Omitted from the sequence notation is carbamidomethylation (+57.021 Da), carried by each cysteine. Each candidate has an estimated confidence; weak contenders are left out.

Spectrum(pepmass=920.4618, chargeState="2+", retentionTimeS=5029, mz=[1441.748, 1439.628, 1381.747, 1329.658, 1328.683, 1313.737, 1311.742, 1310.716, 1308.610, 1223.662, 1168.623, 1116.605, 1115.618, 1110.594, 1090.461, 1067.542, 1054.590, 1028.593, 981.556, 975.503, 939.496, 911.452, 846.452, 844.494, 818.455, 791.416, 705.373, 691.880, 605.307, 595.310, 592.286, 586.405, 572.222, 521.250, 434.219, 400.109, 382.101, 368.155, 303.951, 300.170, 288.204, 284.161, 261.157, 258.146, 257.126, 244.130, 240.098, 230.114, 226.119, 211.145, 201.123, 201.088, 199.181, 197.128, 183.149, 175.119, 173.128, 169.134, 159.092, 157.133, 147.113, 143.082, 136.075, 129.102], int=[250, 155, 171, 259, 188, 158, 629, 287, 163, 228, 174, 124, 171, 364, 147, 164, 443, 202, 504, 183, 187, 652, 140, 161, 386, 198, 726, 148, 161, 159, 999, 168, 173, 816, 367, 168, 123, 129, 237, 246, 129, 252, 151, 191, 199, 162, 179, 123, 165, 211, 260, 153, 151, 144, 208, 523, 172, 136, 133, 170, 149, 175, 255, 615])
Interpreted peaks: 911.45: precursor-H2O^2+; 175.12: y1; 981.56: y8; 1110.59: y9; 1310.72: y11; 1223.66: y10; 791.42: y14^2+; 1381.75: y12; 586.41: y5; 844.49: y7; 1439.63: b13; 288.20: y2
Peptide: EEAEASLEHEEGKILR
How sure: near certain
Formula: C77H126N22O30
Theoretical neutral mass: 1838.9010 Da
Mass error: +4.4 ppm
Intensity explained: 22%
Bond coverage: 11 of 15
Measured neutral mass: 1838.909 Da
Specificity: one end was not made by the enzyme
Stretches of unproven order: A3-E4, G12-K13

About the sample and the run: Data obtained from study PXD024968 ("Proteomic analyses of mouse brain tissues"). The sample was sourced from Mus musculus. The study examines brain proteome changes in a creatine transporter (Slc6a8) knockout mouse model of creatine transporter deficiency and the effect of intranasal dodecyl creatine ester treatment. Label-free proteomics was done on cortex, hippocampus, cerebellum, brain stem and muscle from wild-type, vehicle-treated knockout and treated knockout mice (8 per group). This run set holds vehicle-treated knockout and wild-type mice. Peptides were produced with trypsin as the protease. The measurements used Q Exactive HF as the mass spectrometer and HCD for fragmentation.